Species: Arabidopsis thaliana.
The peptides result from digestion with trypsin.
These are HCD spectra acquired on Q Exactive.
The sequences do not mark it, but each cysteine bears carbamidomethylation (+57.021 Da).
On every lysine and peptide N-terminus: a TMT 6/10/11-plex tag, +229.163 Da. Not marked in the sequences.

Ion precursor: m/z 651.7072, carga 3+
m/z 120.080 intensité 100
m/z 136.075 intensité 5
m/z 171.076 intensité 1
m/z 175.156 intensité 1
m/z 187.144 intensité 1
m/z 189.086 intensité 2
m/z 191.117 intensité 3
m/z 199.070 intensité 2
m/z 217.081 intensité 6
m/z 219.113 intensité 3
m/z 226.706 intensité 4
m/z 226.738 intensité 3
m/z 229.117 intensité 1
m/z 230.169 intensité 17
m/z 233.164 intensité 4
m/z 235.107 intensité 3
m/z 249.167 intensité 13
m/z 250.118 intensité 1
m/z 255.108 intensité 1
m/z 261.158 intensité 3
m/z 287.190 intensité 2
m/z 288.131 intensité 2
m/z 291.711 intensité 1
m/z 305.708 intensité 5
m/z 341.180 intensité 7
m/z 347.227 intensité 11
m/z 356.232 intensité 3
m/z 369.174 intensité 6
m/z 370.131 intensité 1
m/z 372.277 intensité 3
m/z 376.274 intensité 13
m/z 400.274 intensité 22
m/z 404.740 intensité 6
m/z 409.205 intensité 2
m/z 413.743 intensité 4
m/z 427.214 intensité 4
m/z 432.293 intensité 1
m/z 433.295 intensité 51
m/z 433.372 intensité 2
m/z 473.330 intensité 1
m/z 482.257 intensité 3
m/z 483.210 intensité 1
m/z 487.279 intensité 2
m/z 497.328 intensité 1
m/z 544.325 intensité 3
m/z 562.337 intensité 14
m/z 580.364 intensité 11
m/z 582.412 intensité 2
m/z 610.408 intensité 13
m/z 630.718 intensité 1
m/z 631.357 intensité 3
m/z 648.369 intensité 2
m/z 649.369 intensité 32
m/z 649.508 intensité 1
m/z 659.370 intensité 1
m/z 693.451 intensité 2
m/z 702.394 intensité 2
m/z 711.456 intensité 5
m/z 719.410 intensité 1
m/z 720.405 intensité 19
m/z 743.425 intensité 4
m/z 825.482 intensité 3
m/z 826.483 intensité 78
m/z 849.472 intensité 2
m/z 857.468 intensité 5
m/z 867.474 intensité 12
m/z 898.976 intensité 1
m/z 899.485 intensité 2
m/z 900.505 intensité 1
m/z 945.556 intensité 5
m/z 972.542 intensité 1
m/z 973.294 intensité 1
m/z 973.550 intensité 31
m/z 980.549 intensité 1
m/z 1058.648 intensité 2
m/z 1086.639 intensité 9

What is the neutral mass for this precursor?
Computed: 1952.100 Da. Method: (m/z − 1.00728) × 3.

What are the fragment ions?
120.080 = immonium F, 189.086 = internal TD-CO, 191.117 = internal FA-CO, 199.070 = internal TD-H2O, 217.081 = internal TD, 219.113 = internal FA, 230.169 = cleaved tag, 233.164 = internal FL-CO, 261.158 = internal FL, 287.190 = b1, 372.277 = a2, 376.274 = y1, 400.274 = b2, 427.214 = internal PLTD, 433.295 = y2, 497.328 = b3, 544.325 = y3-H2O, 562.337 = y3, 582.412 = a4, 610.408 = b4, 631.357 = y4-H2O, 649.369 = y4, 693.451 = b5-H2O, 702.394 = y5-H2O, 711.456 = b5, 720.405 = y5, 826.483 = b6, 867.474 = y6, 945.556 = a7, 973.550 = b7, 980.549 = y7, 1058.648 = a8, 1086.639 = b8

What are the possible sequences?
GLPLTDFLFASEGK (99%)